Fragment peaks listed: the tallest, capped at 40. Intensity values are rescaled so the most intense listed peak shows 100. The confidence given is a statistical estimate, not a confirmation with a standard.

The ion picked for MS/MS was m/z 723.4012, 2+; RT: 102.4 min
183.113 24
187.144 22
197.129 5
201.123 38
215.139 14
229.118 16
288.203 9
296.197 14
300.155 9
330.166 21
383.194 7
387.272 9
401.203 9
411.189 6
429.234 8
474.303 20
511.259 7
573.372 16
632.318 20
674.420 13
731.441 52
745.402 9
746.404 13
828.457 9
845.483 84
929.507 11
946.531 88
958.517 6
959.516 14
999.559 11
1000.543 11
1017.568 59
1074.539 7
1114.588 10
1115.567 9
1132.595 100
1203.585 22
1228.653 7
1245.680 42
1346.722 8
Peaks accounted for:
183.113: b2-H2O+
187.144: int(TL-CO)
197.129: int(TL-H2O)
201.123: b2+
215.139: int(TL)
229.118: int(LD)
288.203: y2+
296.197: b3-H2O+
300.155: int(LDA)
330.166: int(TLD)
387.272: y3+
401.203: int(TLDA)
429.234: b4+
474.303: y4+
573.372: y5+
674.420: y6+
731.441: y7+
828.457: y8-NH3+
845.483: y8+
929.507: y9-NH3+
946.531: y9+
999.559: y10-H2O+
1000.543: y10-NH3+
1017.568: y10+
1114.588: y11-H2O+
1115.567: y11-NH3+
1132.595: y11+
1228.653: y12-NH3+
1245.680: y12+
1346.722: y13+
Leading candidate: VTLDATNGTVSVIR (99%)
Modifications: none
Molecular formula: C61H108N18O22
Calculated monoisotopic mass: 1444.7886 Da
Precursor error: -0.5 ppm
Intensity explained: 87%
Bond coverage: 12 of 13
Protein: Dicarboxylate transport domain-containing protein (CT1721, Q8KBR3)
Protein's organism: Chlorobaculum tepidum
Precursor neutral mass: 1444.788 Da

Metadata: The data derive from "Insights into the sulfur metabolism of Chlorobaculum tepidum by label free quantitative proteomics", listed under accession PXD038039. Species sampled: Chlorobaculum tepidum TLS. Sample conditions: material: whole cell lysate; time: 40 hours post incubation. For digestion, trypsin was used. Tandem mass spectra were obtained by HCD.